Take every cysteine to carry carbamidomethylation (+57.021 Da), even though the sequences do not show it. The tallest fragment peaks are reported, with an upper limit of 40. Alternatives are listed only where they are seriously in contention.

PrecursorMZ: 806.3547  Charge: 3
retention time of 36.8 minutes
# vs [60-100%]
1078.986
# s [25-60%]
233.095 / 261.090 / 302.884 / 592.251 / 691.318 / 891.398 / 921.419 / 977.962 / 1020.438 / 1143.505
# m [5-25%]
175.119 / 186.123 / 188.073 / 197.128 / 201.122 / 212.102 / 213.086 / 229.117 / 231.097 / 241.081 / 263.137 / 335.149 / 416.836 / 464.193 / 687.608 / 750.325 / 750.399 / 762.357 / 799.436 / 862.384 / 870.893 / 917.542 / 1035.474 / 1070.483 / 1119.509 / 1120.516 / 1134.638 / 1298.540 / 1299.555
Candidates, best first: {"MESDLTQLQTEVEEAVQECR plus a sodium ion in place of a proton (+21.982 Da), site not determined": "90%"}
Protein match: Myosin-6 (Myh6, Q02566)
Protein positions: 1732-1751
Species: Mus musculus
Fragment assignments:
175.119  y1
201.122  int DL-CO
229.117  int DL
233.095  a2
261.090  b2
335.149  y2
464.193  y3
592.251  y4
691.318  y5
750.325  y12²⁺
762.357  y6
862.384  y14-NH3²⁺
870.893  y14²⁺
891.398  y7
921.419  y15²⁺
977.962  y16²⁺
1020.438  y8
1035.474  y17²⁺
1070.483  y18-NH3²⁺
1078.986  y18²⁺
1119.509  y9
1120.516  y9 13C
1143.505  y19²⁺
1298.540  b11

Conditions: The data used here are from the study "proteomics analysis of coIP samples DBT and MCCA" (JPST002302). Species of origin: Mus musculus. Recorded for this sample: genotype: wild type; treatment: anti-MCCA antibody pull-down. Proteins were digested with trypsin. Spectra from Q Exactive, fragmentation method HCD.